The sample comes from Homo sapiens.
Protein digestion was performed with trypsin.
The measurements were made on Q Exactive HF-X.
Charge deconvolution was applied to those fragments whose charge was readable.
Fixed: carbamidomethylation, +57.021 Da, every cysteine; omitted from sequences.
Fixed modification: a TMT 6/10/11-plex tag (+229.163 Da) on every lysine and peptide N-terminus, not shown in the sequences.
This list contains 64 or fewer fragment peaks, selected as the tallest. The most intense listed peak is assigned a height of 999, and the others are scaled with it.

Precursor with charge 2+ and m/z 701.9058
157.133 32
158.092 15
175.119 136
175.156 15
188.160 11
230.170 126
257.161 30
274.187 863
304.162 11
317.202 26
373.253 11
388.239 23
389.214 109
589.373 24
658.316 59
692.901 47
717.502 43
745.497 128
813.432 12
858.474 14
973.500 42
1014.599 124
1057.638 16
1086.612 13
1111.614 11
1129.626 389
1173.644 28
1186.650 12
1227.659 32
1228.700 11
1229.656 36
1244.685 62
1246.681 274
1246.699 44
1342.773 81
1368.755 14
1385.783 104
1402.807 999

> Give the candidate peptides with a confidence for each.
SAKPGDDVR - firm, 99%

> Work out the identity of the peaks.
prec	1402.807
y2	274.187
b7	1129.626
y1	175.119
b3	745.497
tag ion	230.170
b6	1014.599
y3	389.214
y6	658.316
prec-H2O²⁺	692.901
a3	717.502
y2-NH3	257.161
b1	317.202
b2	388.239
y1-NH3	158.092
y8	1086.612
b7-H2O	1111.614
b8	1228.700

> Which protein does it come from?
Succinyl-CoA:3-ketoacid coenzyme A transferase 1, mitochondrial (OXCT1, P55809), residues 294 to 302.